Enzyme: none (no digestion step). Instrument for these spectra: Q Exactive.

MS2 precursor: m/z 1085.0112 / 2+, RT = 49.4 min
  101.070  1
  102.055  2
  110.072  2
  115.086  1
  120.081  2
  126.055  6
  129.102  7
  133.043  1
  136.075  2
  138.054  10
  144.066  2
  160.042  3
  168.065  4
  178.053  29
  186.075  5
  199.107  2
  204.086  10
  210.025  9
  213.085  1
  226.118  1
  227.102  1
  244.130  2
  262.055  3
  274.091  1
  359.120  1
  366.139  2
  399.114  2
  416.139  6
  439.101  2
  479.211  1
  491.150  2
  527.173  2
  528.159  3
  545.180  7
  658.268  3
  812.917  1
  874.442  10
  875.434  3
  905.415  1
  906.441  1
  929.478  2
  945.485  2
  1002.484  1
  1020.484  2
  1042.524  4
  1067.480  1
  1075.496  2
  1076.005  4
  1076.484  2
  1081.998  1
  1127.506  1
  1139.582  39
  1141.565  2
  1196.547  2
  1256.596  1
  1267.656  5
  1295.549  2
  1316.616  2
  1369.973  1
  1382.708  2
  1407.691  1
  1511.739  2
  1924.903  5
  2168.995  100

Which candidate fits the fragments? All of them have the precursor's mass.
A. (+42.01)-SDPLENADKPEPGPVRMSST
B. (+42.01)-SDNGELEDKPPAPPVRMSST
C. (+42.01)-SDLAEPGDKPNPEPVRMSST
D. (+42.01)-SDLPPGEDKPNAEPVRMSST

Which one? B, (+42.01)-SDNGELEDKPPAPPVRMSST. b and y ions with a match: 1 for A, 12 for B, 2 for C and 2 for D.

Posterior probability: 99%
Ion assignments:
102.055,a1
359.120,b3
399.114,b4-NH3
416.139,b4
527.173,b5-H2O
528.159,b5-NH3
545.180,b5
658.268,b6
812.917,y15++
874.442,y8
945.485,y9
1020.484,y19++
1042.524,y10
1076.005,precursor-H2O++
1076.484,precursor-NH3++
1139.582,y11
1382.708,y13
1511.739,y14
2168.995,precursor